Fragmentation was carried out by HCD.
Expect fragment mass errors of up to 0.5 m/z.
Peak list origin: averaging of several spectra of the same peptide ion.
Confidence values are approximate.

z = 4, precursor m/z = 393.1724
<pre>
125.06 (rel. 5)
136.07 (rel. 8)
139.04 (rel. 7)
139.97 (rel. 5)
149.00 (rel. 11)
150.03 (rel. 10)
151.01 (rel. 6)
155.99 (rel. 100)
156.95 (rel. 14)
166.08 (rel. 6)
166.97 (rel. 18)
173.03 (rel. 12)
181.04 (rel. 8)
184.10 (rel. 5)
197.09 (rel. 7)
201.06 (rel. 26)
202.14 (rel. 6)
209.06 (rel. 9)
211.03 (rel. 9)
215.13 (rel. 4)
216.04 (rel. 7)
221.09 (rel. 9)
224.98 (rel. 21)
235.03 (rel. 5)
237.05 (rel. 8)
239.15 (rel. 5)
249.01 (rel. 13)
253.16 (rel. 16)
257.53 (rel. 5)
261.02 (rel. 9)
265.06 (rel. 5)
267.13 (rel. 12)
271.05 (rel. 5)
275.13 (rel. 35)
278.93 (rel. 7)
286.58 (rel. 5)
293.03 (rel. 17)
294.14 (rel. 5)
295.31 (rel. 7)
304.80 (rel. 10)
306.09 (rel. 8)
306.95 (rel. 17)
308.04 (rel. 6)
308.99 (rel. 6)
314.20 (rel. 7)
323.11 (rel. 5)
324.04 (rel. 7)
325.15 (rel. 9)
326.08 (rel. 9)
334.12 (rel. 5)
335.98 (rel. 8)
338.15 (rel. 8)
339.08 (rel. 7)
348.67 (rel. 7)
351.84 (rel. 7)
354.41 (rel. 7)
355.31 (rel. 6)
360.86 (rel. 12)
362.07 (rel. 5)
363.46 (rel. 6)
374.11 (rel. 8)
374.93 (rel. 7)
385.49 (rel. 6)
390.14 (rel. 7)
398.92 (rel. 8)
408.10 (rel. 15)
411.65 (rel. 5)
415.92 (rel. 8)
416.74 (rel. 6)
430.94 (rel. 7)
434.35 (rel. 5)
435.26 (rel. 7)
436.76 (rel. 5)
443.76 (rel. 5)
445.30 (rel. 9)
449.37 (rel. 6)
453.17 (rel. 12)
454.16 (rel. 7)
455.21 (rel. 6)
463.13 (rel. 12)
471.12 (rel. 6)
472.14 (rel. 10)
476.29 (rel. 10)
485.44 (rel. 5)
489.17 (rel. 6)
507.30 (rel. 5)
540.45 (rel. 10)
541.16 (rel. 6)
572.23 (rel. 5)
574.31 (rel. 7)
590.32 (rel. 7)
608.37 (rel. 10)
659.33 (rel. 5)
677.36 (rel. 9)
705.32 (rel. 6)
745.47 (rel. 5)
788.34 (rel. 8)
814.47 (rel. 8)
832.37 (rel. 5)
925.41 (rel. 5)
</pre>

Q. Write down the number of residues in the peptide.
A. Residues: 13.

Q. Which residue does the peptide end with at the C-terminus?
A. Histidine, symbol H.

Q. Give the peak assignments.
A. y1 at 155.99, y2 at 293.03, y3 at 408.10, y5 at 608.37, y5^2 at 304.80, y7 at 832.37, b4 at 472.14, y2-H2O at 275.13, y3-H2O at 390.14, y4-H2O at 489.17, y8-H2O^2 at 476.29, a2 at 216.04

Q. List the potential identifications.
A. NEDIEHSHTVDHH - 0.99

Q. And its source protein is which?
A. Multidrug efflux pump subunit AcrB (acrB, P31224), residues 1037 to 1049.